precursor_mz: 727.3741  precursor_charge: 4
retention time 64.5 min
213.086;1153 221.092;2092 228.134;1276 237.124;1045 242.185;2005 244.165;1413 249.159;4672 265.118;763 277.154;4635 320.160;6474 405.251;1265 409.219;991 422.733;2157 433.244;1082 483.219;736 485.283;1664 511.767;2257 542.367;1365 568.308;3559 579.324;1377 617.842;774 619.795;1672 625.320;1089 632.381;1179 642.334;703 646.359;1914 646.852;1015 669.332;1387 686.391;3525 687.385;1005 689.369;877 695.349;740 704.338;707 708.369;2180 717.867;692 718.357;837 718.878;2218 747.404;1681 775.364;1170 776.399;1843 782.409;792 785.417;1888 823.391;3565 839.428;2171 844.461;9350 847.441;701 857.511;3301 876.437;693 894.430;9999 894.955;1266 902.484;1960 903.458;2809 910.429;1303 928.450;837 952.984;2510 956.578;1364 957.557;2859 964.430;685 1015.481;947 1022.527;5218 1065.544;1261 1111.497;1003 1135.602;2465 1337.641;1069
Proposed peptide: SVEHAKPTAAMDVPDVGNMVSDLPGLKK (high)
Modifications: none | Formula: C125H208N34O41S2 | Precursor error: -0.2 ppm | Backbone bonds with an ion: 8 of 27 | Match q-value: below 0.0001 | Source protein: Uncharacterized protein C15orf39 (C15orf39, Q6ZRI6) | Position in protein: 593-620 | Protein's organism: Homo sapiens
Identified fragments:
213.086;1153(unknown) 221.092;2092(unknown) 228.134;1276(unknown) 237.124;1045(unknown) 242.185;2005(unknown) 244.165;1413(unknown) 249.159;4672(unknown) 265.118;763(unknown) 277.154;4635(unknown) 320.160;6474(unknown) 405.251;1265(unknown) 409.219;991(unknown) 422.733;2157(unknown) 433.244;1082(unknown) 483.219;736(unknown) 485.283;1664(unknown) 511.767;2257(unknown) 542.367;1365(y5) 568.308;3559(unknown) 579.324;1377(unknown) 617.842;774(unknown) 619.795;1672(b12++) 625.320;1089(unknown) 632.381;1179(unknown) 642.334;703(unknown) 646.359;1914(unknown) 646.852;1015(unknown) 669.332;1387(b13++) 686.391;3525(unknown) 687.385;1005(unknown) 689.369;877(unknown) 695.349;740(unknown) 704.338;707(unknown) 708.369;2180(unknown) 717.867;692(b14++) 718.357;837(unknown) 718.878;2218(unknown) 747.404;1681(unknown) 775.364;1170(b15++) 776.399;1843(unknown) 782.409;792(unknown) 785.417;1888(y15++) 823.391;3565(unknown) 839.428;2171(unknown) 844.461;9350(unknown) 847.441;701(unknown) 857.511;3301(y8) 876.437;693(unknown) 894.430;9999(unknown) 894.955;1266(unknown) 902.484;1960(unknown) 903.458;2809(b9-H2O) 910.429;1303(b18++) 928.450;837(unknown) 952.984;2510(unknown) 956.578;1364(y9) 957.557;2859(unknown) 964.430;685(unknown) 1015.481;947(unknown) 1022.527;5218(unknown) 1065.544;1261(unknown) 1111.497;1003(unknown) 1135.602;2465(unknown) 1337.641;1069(b13)
Another precursor seems to contribute: YLVQDTDEFILPTGANKTR [z=3] - b2 277.154, y6 646.359, y8 844.461, b8 964.430, b9 1111.497

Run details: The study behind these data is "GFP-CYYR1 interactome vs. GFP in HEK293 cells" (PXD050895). Sample species: Homo sapiens. Cleaved with trypsin. Fragmentation: HCD; instrument: Q Exactive HF-X.